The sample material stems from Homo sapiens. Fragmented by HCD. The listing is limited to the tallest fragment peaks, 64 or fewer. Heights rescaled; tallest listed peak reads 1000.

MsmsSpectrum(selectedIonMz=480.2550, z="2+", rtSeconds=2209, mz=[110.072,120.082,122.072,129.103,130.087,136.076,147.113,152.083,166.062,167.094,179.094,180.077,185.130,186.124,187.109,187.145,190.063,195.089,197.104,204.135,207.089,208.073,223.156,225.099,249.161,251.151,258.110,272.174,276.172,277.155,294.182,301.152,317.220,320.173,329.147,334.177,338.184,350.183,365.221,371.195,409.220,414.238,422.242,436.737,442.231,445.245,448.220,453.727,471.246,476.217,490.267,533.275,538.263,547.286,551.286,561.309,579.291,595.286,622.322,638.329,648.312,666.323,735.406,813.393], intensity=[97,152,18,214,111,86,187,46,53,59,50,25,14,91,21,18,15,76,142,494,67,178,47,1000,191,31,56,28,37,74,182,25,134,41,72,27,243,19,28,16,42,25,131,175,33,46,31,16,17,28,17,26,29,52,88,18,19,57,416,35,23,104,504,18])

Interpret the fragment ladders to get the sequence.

Precursor at m/z 480.2550 and 2+, hence neutral mass 958.495 Da.

y series, read from the C-terminus, beginning at water plus a proton (19.018):
y1 147.113: +128.095 = K
y2 294.182: +147.069 = F
y3 365.221: +71.039 = A
y4 422.242: +57.021 = G
y5 551.286: +129.044 = E
y6 622.322: +71.036 = A
y7 735.406: +113.084 = L/I
How far from the last y ion to MH+? 224.10 = a gap that could be H + S

b series read N-terminus first; origin at a proton (1.007):
b2 225.099: +224.092 = a gap that could be H + S
b3 338.184: +113.085 = L/I
b4 409.220: +71.036 = A
b5 538.263: +129.043 = E
b6 595.286: +57.023 = G
b7 666.323: +71.037 = A
b8 813.393: +147.070 = F
Interval from the last b ion to the full peptide (MH+ less H2O): 128.10 = K

Result: [224.092 Da]LAEGAFK, incomplete where a mass is shown. L stands for leucine or isoleucine, which have the same mass.

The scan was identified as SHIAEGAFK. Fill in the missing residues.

SH weighs 224.091, for the gap of 224.092.
Whole peptide: calculated 958.487 Da, measured 958.495.

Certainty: confident, 99%
Labelled peaks: y1 = 147.113 | y2 = 294.182 | y3 = 365.221 | y4 = 422.242 | y5 = 551.286 | y6 = 622.322 | y7 = 735.406 | y8(2+) = 436.737 | b2 = 225.099 | b3 = 338.184 | b4 = 409.220 | b5 = 538.263 | b6 = 595.286 | b7 = 666.323 | b8 = 813.393 | y1-H2O = 129.103 | y1-NH3 = 130.087 | y2-H2O = 276.172 | y2-NH3 = 277.155 | y5-H2O = 533.275 | b2-H2O = 207.089 | b3-H2O = 320.173 | b7-H2O = 648.312 | a2 = 197.104 | a7 = 638.329 | prec-H2O(2+) = 471.246 | int IA = 185.130 | int HI-CO = 223.156 | int HI = 251.151 | int AEG = 258.110 | int AEGA = 329.147 | int IAEG = 371.195 | imm. H = 110.072 | imm. F = 120.082